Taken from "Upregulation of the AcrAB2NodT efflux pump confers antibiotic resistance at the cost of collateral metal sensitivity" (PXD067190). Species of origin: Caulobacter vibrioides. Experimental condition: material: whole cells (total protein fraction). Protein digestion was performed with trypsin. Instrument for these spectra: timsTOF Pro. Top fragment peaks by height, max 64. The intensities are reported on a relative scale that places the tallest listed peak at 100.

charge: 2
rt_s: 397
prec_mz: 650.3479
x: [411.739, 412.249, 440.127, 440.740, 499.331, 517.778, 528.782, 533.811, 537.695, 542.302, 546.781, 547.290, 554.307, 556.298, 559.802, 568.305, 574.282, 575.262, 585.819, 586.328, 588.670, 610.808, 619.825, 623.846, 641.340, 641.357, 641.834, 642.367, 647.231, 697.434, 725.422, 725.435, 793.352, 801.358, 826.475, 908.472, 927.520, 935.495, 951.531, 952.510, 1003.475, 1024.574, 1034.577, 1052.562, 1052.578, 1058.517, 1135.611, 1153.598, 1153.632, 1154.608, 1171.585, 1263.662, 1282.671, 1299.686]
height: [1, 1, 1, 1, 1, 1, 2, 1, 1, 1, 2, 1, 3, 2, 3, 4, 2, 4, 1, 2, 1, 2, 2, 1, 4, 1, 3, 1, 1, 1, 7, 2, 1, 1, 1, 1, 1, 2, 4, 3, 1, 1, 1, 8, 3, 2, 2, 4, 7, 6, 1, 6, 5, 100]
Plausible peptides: {"KLTRPEPETTQ": "confident"}
Chemical formula: C55H94N16O20
Calculated mass: 1298.6830 Da
Mass error: -1.4 ppm
Cleavages seen: 8 of 10
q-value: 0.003
Neutral mass: 1298.681 Da
Matched peaks: 1299.686 -> p, 1153.632 -> b10, 1154.608 -> y10-H2O isotope, 1153.598 -> y10-H2O, 568.305 -> b10-H2O 2+, 641.340 -> p-H2O 2+, 951.531 -> b8, 575.262 -> y5, 641.834 -> p-NH3 2+, 1052.578 -> b9, 725.435 -> b6, 1058.517 -> y9, 1135.611 -> b10-H2O, 801.358 -> y7, 1171.585 -> y10, 499.331 -> b4, 697.434 -> a6, 517.778 -> b9-H2O 2+, 1034.577 -> b9-H2O, 411.739 -> b7 2+, 1024.574 -> a9